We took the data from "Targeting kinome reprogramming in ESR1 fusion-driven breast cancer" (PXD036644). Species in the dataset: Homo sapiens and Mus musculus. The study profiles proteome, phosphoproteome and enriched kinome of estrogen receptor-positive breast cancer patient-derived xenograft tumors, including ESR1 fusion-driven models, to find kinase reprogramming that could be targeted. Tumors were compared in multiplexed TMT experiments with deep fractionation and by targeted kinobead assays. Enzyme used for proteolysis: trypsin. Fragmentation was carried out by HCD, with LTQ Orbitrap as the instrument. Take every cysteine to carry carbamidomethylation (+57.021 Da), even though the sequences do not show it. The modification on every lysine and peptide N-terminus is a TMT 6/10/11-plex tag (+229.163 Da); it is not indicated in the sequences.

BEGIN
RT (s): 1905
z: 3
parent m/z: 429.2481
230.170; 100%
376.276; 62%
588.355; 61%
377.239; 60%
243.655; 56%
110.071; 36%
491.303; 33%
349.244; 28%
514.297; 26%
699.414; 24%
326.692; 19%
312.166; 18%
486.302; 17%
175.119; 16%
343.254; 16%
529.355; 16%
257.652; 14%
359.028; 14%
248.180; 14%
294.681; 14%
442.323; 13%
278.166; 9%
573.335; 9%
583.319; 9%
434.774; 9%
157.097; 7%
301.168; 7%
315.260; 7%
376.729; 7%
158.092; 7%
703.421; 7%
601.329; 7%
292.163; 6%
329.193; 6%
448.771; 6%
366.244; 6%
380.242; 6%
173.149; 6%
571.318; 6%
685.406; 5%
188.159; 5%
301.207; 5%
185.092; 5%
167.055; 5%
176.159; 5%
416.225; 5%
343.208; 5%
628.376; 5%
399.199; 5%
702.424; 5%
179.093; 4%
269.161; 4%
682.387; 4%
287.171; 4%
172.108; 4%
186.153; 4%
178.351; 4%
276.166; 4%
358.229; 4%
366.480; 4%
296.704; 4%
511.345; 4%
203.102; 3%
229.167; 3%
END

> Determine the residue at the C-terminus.
K, lysine.

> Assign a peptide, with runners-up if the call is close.
FHSPPDK [0.99]

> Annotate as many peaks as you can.
imm. H: 110.071
int SP-CO: 157.097
int SP: 185.092
cleaved tag: 230.170
b2^2+: 257.652
b3-H2O^2+: 292.163
y3^2+: 294.681
b3^2+: 301.168
y4^2+: 343.208
a1: 349.244
y1: 376.276
b1: 377.239
a2: 486.302
y2: 491.303
b2: 514.297
a3: 573.335
b3-H2O: 583.319
y3: 588.355
b3: 601.329
y4: 685.406